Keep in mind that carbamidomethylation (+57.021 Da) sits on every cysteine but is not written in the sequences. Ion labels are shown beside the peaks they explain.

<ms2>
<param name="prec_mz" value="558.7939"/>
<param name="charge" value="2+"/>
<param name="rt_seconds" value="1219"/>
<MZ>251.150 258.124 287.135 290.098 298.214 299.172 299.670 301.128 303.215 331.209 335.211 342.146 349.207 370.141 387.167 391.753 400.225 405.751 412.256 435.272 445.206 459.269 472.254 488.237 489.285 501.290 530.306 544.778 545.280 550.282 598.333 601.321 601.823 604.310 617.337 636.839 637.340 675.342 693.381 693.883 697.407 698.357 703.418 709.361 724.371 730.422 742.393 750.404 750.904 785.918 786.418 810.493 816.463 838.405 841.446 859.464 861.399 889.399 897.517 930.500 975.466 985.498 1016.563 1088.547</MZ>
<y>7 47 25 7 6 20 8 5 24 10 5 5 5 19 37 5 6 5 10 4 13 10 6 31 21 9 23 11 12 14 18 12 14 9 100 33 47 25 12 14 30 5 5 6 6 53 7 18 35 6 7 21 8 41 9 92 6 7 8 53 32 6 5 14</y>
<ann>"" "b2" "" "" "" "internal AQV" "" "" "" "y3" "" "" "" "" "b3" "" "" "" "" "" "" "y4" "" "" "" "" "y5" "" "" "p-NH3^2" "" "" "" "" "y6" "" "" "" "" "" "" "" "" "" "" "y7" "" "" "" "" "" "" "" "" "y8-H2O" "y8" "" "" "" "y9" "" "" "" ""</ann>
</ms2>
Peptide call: WAEISAQVGR (0.99)
Mods: none | Mass error: +0.8 ppm | Intensity explained: 40% | Backbone bonds with an ion: 7 of 9 | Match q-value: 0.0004 | Taxon: Myxococcus xanthus | Order taken from the database: V8-R10
Likely interfering peptide: TANIALLHYADGEKR, 3+, precursor 557.97. Ions: b3 287.135, y2 303.215, y6 675.342, y7 838.405, y8 975.466, y9 1088.547

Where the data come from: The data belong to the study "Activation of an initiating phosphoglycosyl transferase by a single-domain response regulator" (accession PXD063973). Organism of origin: Myxococcus xanthus DK 1622. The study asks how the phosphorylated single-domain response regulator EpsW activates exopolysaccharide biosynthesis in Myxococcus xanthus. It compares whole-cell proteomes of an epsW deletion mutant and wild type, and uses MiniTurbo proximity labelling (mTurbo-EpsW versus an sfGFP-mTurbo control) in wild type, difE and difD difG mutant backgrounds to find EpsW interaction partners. Experimental condition: strain: DK1622 background; material: cells. The protein sample was treated with trypsin for digestion. Which instrument and fragmentation? Orbitrap Exploris 480 and HCD.